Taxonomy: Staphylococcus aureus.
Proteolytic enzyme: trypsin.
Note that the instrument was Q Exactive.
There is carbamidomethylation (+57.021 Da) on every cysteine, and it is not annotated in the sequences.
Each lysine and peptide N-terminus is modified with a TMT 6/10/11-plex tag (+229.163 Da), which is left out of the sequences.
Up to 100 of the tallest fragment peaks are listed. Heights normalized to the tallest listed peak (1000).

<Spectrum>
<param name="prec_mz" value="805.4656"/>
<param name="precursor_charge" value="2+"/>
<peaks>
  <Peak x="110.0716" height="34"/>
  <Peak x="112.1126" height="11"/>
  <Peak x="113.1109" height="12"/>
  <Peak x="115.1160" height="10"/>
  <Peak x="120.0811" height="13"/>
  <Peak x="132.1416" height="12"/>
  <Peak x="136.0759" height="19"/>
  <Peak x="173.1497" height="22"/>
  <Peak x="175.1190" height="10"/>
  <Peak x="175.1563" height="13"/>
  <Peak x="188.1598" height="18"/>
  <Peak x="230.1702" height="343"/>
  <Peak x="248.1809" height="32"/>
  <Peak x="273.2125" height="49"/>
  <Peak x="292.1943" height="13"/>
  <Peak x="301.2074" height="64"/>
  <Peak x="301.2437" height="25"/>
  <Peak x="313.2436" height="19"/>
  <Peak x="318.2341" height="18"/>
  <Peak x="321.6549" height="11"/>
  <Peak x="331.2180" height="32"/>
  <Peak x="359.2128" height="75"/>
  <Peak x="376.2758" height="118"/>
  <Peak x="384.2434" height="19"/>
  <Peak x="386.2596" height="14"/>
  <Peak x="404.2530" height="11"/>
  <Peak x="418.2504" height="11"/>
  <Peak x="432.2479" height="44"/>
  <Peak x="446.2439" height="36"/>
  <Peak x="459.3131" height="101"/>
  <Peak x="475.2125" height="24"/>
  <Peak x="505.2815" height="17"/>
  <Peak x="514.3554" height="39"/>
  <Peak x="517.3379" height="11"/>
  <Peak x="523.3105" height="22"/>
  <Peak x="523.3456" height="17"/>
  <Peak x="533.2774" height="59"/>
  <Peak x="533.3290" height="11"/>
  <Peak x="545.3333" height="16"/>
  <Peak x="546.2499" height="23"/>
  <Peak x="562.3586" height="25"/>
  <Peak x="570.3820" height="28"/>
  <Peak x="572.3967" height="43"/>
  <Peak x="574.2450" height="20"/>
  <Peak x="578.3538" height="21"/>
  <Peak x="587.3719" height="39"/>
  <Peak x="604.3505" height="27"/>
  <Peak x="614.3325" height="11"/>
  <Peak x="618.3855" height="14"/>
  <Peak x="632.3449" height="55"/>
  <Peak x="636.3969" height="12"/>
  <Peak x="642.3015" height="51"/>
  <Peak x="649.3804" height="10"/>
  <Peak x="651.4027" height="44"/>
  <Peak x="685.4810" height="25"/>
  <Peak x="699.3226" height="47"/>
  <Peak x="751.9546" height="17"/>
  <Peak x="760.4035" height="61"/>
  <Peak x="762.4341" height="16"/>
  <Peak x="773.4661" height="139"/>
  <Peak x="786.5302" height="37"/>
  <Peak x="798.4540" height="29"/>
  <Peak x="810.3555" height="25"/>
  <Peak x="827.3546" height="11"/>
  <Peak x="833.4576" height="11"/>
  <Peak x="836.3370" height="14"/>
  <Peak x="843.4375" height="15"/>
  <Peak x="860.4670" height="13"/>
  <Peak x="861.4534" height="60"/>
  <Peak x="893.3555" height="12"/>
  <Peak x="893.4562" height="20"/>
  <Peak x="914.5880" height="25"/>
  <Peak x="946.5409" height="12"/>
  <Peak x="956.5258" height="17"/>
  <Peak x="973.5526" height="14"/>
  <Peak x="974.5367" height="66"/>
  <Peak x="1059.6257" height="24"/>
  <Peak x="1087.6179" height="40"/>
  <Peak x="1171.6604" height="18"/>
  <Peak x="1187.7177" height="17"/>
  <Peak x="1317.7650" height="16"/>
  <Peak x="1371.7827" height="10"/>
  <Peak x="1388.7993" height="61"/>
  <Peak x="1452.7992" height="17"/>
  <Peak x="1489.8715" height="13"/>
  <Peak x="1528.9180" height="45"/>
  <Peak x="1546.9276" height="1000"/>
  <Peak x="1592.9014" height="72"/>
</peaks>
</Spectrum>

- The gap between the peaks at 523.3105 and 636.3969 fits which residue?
  For a gap of 113.0864, the match is leucine or isoleucine (L/I), with residue mass 113.0841.

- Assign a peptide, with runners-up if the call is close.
  ESSVQTLIM(+15.99)K
Certainty: near certain
Not ruled out: n/a

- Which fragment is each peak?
  intact tag = 230.1702; parent-CH4SO++ = 773.4661; y1 = 376.2758; y2-CH4SO = 459.3131; b1 = 359.2128; b7 = 974.5367; b5 = 760.4035; b6 = 861.4534; b3 = 533.2774; b4 = 632.3449; y3-CH4SO = 572.3967; b8 = 1087.6179; y5-CH4SO = 786.5302; b2 = 446.2439; a1 = 331.2180; a4 = 604.3505; y4-CH4SO = 685.4810; y6-CH4SO = 914.5880; a8 = 1059.6257; y2 = 523.3105; b7-H2O = 956.5258; a3 = 505.2815; y9-CH4SO = 1187.7177; b6-H2O = 843.4375; y3-H2O = 618.3855; y3 = 636.3969; a7 = 946.5409; a2 = 418.2504; b4-H2O = 614.3325; a6 = 833.4576

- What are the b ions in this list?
  b1, b2, b3, b4, b5, b6, b7 and b8.

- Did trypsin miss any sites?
  Zero.

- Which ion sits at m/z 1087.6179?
  The ion b8 accounts for m/z 1087.6179: the first 8 residues (ESSVQTLI), charge 1+.

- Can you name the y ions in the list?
  y1, y2 and y3.